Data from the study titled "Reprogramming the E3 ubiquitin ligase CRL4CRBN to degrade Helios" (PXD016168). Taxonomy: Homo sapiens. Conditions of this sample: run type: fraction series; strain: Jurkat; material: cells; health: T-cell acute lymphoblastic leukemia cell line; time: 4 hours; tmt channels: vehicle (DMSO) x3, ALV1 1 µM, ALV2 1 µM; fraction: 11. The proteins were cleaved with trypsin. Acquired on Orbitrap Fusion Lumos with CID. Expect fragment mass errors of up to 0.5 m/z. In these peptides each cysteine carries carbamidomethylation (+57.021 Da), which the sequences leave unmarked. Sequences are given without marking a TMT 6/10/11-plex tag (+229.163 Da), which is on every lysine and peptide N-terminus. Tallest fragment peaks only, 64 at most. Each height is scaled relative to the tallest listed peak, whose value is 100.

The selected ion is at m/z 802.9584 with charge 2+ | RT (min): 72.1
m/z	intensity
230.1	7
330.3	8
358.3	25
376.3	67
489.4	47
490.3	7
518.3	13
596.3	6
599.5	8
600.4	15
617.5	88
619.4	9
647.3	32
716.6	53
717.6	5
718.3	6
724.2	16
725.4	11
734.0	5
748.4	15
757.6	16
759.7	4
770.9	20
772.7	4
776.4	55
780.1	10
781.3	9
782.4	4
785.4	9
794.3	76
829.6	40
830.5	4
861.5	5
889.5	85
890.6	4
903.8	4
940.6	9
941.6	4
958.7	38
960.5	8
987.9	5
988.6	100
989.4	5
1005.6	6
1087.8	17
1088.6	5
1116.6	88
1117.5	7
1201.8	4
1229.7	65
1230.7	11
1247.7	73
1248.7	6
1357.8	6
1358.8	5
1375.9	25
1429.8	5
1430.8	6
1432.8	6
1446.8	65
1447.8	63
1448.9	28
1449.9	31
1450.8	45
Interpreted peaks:
- 330.3: a1
- 358.3: b1
- 376.3: y1
- 489.4: y2
- 518.3: b2
- 599.5: y3-H2O
- 600.4: y3-NH3
- 617.5: y3
- 619.4: a3
- 647.3: b3
- 716.6: y4
- 717.6: y4 13C
- 748.4: a4
- 776.4: b4
- 794.3: prec-H2O^2
- 829.6: y5
- 830.5: y5 13C
- 861.5: a5
- 889.5: b5
- 890.6: b5 13C
- 958.7: y6
- 960.5: a6
- 988.6: b6
- 989.4: b6 13C
- 1087.8: y7
- 1116.6: b7
- 1117.5: b7 13C
- 1229.7: b8
- 1247.7: y8
- 1248.7: y8 13C
Assignment: QCEELVQIK
How sure: 0.99
Calculated monoisotopic mass: 1603.9009 Da
Residues whose order the peaks leave open: none